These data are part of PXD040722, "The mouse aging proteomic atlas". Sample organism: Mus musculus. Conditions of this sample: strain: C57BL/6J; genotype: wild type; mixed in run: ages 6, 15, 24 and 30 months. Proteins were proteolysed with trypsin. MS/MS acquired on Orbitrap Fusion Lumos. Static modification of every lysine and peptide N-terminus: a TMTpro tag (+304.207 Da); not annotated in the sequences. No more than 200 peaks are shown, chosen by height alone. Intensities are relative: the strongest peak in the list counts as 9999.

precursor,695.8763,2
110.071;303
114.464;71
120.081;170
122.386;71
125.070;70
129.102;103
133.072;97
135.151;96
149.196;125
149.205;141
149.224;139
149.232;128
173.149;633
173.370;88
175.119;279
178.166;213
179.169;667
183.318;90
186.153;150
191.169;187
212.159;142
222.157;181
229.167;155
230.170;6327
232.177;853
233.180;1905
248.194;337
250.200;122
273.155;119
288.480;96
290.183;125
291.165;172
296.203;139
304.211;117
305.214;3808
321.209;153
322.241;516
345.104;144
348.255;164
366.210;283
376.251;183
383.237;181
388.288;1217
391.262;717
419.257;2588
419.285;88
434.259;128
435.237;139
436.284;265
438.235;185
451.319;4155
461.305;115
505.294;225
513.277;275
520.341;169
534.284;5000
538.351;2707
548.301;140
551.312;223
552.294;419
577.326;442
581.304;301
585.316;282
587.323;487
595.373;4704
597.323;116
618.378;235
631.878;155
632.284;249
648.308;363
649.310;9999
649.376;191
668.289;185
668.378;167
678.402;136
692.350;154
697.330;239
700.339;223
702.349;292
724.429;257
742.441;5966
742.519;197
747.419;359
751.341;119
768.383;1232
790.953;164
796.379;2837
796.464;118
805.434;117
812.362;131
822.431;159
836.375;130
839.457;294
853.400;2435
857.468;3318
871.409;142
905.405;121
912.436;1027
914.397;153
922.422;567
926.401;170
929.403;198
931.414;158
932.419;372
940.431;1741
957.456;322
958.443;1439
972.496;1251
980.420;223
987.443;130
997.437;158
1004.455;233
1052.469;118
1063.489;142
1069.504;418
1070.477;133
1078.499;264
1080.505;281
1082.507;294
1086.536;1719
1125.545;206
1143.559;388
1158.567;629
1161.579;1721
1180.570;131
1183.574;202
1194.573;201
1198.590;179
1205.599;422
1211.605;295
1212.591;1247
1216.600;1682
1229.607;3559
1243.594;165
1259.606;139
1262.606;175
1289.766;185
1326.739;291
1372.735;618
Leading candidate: NDDFGSK
Certainty: 0.99
PTMs: only the fixed ones
Cleavages seen: 6 of 6
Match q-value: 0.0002
From protein: Metal cation symporter ZIP8 (Slc39a8, Q91W10)
Protein positions: 233-239
Organism: Mus musculus
Precursor neutral mass: 1389.738 Da
Residues whose order the peaks leave open: none
Ions assigned:
120.081	Imm-F
135.151	tag reporter
305.214	whole tag
391.262	a1
419.257	b1
451.319	y1
520.341	y2-H2O
534.284	b2
538.351	y2
595.373	y3
632.284	b3-NH3
649.310	b3
724.429	y4-H2O
742.441	y4
768.383	a4
796.379	b4
836.375	b5-NH3
839.457	y5-H2O
853.400	b5
857.468	y5
912.436	a6
922.422	b6-H2O
940.431	b6
972.496	y6